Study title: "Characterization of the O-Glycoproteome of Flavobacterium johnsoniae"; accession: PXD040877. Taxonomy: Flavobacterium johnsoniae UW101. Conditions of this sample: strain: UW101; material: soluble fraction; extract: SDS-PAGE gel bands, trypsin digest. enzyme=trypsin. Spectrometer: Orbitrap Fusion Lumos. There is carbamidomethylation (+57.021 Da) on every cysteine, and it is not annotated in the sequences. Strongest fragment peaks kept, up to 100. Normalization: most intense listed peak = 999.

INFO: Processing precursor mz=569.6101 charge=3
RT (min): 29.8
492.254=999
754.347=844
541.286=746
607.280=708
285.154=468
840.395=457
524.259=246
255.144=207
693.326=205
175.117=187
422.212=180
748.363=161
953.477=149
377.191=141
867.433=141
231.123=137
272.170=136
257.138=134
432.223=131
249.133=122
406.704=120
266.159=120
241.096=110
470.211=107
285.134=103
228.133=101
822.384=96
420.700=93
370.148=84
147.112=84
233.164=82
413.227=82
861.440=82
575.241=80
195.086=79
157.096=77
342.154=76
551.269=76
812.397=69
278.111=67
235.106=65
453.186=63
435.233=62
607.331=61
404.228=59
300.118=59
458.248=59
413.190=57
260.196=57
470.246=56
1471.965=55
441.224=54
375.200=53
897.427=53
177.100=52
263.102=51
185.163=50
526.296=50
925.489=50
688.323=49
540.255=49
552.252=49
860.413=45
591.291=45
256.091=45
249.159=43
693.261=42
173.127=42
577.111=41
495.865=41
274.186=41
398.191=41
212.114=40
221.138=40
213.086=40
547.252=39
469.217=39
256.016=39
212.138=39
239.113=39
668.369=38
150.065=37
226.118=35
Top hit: KHPDSAGFLFDGYPR (prob. 0.99)
Mods: none
Bond coverage: 9 of 14
Source protein: Adenylate kinase (adk, A5FMV7)
Protein positions: 75-89
Organism: Flavobacterium johnsoniae
Observed mass: 1705.808 Da
Order taken from the database: K1-H2, P3-G7
Peak labels:
175.117,y1
213.086,int. PD
235.106,int. FD-28
249.133,b2-17
255.144,y2-17
263.102,int. FD
266.159,b2
272.170,y2
300.118,int. PDS
420.700,b8^2+
435.233,y3
492.254,y4
575.241,int. PDSAGF
607.280,y5
693.326,b7
754.347,y6
812.397,a8
822.384,b8-18
840.395,b8
867.433,y7
925.489,a9
953.477,b9